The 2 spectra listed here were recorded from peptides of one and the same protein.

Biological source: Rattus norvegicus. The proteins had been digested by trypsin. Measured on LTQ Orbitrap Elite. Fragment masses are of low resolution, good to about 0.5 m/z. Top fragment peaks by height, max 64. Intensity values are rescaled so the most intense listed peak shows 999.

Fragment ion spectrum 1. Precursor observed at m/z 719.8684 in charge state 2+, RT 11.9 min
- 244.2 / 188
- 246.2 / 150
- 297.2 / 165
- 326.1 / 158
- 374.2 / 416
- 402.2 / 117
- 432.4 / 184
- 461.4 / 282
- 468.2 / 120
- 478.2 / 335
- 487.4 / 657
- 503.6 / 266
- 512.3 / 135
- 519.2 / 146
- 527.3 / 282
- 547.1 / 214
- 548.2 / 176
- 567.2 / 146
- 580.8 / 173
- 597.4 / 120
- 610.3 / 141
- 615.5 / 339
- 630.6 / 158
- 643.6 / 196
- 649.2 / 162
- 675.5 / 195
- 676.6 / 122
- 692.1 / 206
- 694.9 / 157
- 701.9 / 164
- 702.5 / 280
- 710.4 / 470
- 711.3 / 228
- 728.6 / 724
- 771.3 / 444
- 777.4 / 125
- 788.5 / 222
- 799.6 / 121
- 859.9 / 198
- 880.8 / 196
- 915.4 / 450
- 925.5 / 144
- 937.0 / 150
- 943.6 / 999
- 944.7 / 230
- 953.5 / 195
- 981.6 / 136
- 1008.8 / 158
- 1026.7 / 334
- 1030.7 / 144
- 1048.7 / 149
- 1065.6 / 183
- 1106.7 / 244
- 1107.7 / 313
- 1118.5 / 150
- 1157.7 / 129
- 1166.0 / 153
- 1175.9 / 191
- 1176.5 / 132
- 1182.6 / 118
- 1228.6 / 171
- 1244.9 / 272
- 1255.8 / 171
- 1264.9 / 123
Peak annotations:
y2 +AR: 246.2
y3 +Q: 374.2
y4 +L: 487.4
y5 +Q: 615.5
y6 +L: 728.6
y8 +SQ: 943.6
y9 +Y: 1106.7
b10: 1065.6
b5-H2O: 478.2
a5: 468.2
parent-H2O²⁺: 710.4
y8 M+1: 944.7
Peptide matches:
  SSGTYSQLQLQAR (99%)

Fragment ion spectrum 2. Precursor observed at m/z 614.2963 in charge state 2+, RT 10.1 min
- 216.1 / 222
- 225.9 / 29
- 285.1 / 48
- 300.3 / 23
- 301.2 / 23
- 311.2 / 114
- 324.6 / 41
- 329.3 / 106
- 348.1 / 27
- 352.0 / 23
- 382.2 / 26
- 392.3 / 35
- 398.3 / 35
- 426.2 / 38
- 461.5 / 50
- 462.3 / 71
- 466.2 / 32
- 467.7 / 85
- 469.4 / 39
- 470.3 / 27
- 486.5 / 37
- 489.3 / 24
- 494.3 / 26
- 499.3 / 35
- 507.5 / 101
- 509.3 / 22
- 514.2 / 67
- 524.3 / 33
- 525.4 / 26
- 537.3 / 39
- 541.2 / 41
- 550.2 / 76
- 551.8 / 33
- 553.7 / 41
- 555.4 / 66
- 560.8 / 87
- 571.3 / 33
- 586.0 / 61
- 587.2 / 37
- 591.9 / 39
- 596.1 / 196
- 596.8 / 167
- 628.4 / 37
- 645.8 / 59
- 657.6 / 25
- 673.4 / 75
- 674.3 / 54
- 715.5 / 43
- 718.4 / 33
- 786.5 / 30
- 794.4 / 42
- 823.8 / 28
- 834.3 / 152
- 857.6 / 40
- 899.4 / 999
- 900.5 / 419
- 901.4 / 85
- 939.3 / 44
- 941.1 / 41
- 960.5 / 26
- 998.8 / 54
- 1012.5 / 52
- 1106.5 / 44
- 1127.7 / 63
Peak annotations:
y6: 673.4
y8 +PE: 899.4
y9 +L: 1012.5
b2 +NT: 216.1
b3 +L: 329.3
b4 +P: 426.2
b5 +E: 555.4
b3-H2O: 311.2
b5-H2O: 537.3
a4: 398.3
y8 M+1: 900.5
Peptide matches:
  NTLPEPDGQEK (98%)

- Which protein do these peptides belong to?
  Caprin family member 2 (Caprin2, A0ABK0M449).

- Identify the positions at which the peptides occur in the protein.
  NTLPEPDGQEK (411-421), SSGTYSQLQLQAR (887-899).

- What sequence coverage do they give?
  covered=24; length=1119 residues; coverage=2%